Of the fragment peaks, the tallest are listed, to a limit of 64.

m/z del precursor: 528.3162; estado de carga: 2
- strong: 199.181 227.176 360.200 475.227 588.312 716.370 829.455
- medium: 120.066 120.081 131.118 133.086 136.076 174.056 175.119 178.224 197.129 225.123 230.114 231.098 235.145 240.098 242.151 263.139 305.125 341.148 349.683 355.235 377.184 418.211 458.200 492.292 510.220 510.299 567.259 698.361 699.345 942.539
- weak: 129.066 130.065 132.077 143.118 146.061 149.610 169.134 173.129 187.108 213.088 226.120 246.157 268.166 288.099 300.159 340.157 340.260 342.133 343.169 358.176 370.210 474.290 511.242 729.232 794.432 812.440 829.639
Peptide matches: {"ILLQIDNAR": "70%", "LILQIDNAR": "15%", "LLLQIDNAR": "10%"}
Matched peaks, assuming the first:
y1	175.119
a2	199.181
b2	227.176
internal LQ	242.151
y2	246.157
b3	340.260
y6-H2O²⁺	349.683
internal LLQ	355.235
y3	360.200
y4-NH3	458.200
y4	475.227
y5	588.312
y6-H2O	698.361
y6-NH3	699.345
y6	716.370
y7	829.455
y8	942.539

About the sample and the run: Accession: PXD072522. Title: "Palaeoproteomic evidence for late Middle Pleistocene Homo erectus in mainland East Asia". Conditions of this sample: method: data-dependent acquisition. The sample was digested using trypsin. The method of fragmentation was HCD.